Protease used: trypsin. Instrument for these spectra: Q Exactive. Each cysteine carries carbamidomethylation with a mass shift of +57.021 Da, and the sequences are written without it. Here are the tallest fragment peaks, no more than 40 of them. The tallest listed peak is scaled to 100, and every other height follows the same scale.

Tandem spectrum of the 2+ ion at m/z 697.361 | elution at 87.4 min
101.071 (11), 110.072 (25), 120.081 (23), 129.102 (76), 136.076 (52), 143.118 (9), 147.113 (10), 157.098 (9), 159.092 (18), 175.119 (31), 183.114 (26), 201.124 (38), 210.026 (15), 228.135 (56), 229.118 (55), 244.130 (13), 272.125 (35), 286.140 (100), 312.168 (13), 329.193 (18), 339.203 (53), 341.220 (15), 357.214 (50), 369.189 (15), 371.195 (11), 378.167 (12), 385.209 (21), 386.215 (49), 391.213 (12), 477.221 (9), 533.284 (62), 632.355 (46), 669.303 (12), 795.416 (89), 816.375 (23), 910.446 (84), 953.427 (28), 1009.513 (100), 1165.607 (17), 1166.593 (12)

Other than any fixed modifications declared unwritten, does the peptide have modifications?
No modification to report.

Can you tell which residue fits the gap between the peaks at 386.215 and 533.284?
The match is phenylalanine (F): gap 147.069, residue mass 147.068.

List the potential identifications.
1) LDGVVDYVFGPGR (0.99)

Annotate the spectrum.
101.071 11 ?
110.072 25 ?
120.081 23 imm(F)
129.102 76 GV-CO internal
136.076 52 imm(Y)
143.118 9 ?
147.113 10 ?
157.098 9 GV internal
159.092 18 ?
175.119 31 y1
183.114 26 ?
201.124 38 a2
210.026 15 ?
228.135 56 ?
229.118 55 b2
244.130 13 ?
272.125 35 DGV internal
286.140 100 b3
312.168 13 y3-NH3
329.193 18 y3
339.203 53 ?
341.220 15 ?
357.214 50 a4
369.189 15 y4-NH3
371.195 11 DGVV internal
378.167 12 VDY internal
385.209 21 b4
386.215 49 y4
391.213 12 ?
477.221 9 ?
533.284 62 y5
632.355 46 y6
669.303 12 ?
795.416 89 y7
816.375 23 ?
910.446 84 y8
953.427 28 ?
1009.513 100 y9
1165.607 17 y11
1166.593 12 ?

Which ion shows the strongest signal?
m/z 1009.513: y9, the last 9 residues (VDYVFGPGR), charge 1+.